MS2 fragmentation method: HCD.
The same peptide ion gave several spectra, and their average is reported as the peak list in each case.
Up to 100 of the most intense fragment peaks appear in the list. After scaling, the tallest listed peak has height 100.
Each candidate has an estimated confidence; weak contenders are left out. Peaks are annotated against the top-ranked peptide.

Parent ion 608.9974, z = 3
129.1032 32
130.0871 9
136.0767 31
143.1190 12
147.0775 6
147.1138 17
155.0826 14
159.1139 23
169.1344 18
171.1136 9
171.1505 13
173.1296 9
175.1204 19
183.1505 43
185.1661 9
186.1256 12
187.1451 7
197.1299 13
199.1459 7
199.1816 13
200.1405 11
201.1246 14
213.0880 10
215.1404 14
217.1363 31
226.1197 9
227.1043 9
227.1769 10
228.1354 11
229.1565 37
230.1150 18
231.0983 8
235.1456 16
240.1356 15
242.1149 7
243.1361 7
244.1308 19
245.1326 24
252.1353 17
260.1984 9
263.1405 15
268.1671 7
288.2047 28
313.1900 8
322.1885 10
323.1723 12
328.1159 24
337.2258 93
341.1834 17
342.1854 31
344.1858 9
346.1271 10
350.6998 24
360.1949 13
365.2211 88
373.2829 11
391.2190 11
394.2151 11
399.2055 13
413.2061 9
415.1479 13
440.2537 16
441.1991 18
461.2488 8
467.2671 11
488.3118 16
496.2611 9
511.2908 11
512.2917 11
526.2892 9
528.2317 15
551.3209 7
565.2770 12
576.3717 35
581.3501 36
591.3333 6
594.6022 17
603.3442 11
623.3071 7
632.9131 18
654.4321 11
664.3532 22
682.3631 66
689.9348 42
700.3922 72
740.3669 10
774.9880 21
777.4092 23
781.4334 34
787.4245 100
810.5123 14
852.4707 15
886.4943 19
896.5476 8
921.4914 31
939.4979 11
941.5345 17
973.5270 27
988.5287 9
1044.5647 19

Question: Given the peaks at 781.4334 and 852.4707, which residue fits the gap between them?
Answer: Difference 71.0373, in line with alanine (A) (residue mass 71.0371).

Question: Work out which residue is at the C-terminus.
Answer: Lysine, written K.

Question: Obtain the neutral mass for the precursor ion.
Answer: From (m/z − 1.00728) × 3 we get 1823.970 Da.

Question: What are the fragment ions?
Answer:
- y7, 787.4245
- internal PLPG, 365.2211
- y6, 700.3922
- b7, 682.3631
- b8, 781.4334
- y1-H2O, 129.1032
- b3, 342.1854
- b10-H2O, 921.4914
- y9, 973.5270
- y6²⁺, 350.6998
- internal PDD, 328.1159
- b7-H2O, 664.3532
- y10, 1044.5647
- y8, 886.4943
- internal GSV, 244.1308
- internal PDDL, 441.1991
- internal PGSV, 341.1834
- y1, 147.1138
- y4, 488.3118
- internal PGSVV, 440.2537
- b9, 852.4707
- internal SPDD, 415.1479
- y7²⁺, 394.2151
- y3, 373.2829
- internal PGSVVA, 511.2908
- b10, 939.4979
- y5, 603.3442
- y2, 260.1984
- y1-NH3, 130.0871
- b5, 496.2611
- internal GSV-H2O, 226.1197
- internal PGS, 242.1149
- y3²⁺, 187.1451
- internal LPG, 268.1671
- internal PLPGSV, 551.3209

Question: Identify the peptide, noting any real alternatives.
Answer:
  MPLPGSVVASVSPDDLLK (confidence 99%)